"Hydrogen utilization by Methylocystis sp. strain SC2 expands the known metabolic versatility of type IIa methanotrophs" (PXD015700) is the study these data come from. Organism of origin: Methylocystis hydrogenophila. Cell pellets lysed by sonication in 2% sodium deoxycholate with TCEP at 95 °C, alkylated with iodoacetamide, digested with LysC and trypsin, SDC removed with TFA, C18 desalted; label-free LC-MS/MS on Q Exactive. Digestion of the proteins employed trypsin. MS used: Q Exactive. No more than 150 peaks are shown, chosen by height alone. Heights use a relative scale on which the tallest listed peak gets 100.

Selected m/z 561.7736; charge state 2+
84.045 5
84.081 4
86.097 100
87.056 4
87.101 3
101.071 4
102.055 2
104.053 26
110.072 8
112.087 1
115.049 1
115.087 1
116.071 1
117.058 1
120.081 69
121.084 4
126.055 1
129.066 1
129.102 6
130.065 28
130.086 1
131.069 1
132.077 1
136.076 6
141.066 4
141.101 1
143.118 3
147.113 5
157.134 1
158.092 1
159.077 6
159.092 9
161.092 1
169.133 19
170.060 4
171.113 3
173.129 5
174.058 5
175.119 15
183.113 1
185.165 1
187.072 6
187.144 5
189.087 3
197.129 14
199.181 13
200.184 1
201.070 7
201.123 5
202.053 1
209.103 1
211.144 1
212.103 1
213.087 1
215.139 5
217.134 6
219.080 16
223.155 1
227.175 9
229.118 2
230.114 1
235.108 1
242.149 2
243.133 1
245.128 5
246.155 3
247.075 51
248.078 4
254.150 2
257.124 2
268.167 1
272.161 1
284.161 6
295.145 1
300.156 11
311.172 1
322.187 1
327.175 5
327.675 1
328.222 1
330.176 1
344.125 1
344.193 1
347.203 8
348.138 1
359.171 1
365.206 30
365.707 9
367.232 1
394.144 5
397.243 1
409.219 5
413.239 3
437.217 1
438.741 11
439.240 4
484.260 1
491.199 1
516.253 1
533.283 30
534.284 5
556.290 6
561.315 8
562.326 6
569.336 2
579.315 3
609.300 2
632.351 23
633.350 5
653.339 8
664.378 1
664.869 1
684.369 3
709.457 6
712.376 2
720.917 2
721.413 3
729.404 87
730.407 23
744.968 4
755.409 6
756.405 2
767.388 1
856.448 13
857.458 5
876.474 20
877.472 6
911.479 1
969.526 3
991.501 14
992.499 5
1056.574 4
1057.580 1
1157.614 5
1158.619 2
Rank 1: MDFPVWTAR
Confidence: confident
Competing matches: none
Chemical formula: C52H75N13O13S
Precursor mass error: -0.1 ppm
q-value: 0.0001
Protein match: S-adenosyl-L-methionine-dependent methyltransferase Phc (LMG27198_49270, A0A9W6GZX0)
Position in protein: 200-208
Observed mass: 1121.533 Da
Marked peaks: 104.05 (immonium M), 112.09 (immonium R-NH3), 120.08 (immonium F), 121.08 (immonium F isotope), 158.09 (y1-NH3), 159.09 (immonium W), 169.13 (internal PV-CO), 175.12 (y1), 197.13 (internal PV), 217.13 (internal FP-CO), 219.08 (a2), 245.13 (internal FP), 246.16 (y2), 247.08 (b2), 248.08 (b2 isotope), 330.18 (y3-NH3), 347.20 (y3), 359.17 (internal WTA), 365.21 (y6++), 365.71 (y6++ isotope), 394.14 (b3), 438.74 (y7++), 439.24 (y7++ isotope), 491.20 (b4), 516.25 (y4-NH3), 533.28 (y4), 534.28 (y4 isotope), 632.35 (y5), 633.35 (y5 isotope), 712.38 (y6-NH3), 729.40 (y6), 730.41 (y6 isotope), 876.47 (y7), 877.47 (y7 isotope), 991.50 (y8), 992.50 (y8 isotope)